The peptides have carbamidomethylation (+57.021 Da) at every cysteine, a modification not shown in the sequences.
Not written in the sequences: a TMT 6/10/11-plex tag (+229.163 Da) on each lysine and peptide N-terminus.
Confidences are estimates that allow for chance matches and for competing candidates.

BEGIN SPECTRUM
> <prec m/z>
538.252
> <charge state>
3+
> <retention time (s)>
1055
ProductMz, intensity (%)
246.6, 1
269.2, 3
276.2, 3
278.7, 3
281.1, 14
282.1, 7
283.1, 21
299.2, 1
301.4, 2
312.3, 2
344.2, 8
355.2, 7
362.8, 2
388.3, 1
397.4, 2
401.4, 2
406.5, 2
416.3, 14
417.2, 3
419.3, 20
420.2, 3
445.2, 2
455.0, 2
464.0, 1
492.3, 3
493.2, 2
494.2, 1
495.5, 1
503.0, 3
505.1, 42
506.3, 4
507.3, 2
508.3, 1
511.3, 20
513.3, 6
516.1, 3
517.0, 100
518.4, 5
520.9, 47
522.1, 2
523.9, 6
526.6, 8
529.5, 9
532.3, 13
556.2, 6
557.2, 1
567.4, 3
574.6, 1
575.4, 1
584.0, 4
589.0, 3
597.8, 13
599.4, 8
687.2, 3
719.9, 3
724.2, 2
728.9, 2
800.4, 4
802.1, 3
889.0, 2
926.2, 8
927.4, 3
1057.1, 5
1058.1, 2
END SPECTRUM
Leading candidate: GEPPNSDMHPM[+15.9949]R
Assignment confidence: 0.99
Modified residues: oxidation on M11
Formula: C63[13C]4H106N19[15N]O22S2
Calculated monoisotopic mass: 1611.7337 Da
Matched intensity: 26%
Backbone bonds with an ion: 7 of 11
Source protein: Serine/threonine-protein kinase 26 (STK26, Q9P289)
Peak assignments: 419.3 = y3 | 416.3 = b2 | 532.3 = precursor-H2O^3 | 597.8 = b9^2 | 529.5 = b8^2 | 926.2 = b7 | 599.4 = y10^2 | 344.2 = y5^2 | 556.2 = y4 | 513.3 = b3 | 420.2 = y3 13C | 417.2 = b2 13C | 687.2 = y5 | 719.9 = b11^2 | 278.7 = y4^2 | 724.2 = b5 | 445.2 = y7^2 | 557.2 = y4 13C

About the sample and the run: Sample from Homo sapiens. Conditions of this sample: run type: fraction series; material: hiPSC-derived pancreatic endocrine cells and adult pancreatic islets (mixed in TMT pool); extract: basic pH reversed-phase peptide fraction. Digestion protease: trypsin. Note that the data were acquired on Orbitrap Fusion with CID fragmentation. Low-resolution MS/MS; allow 0.5 m/z on fragment masses.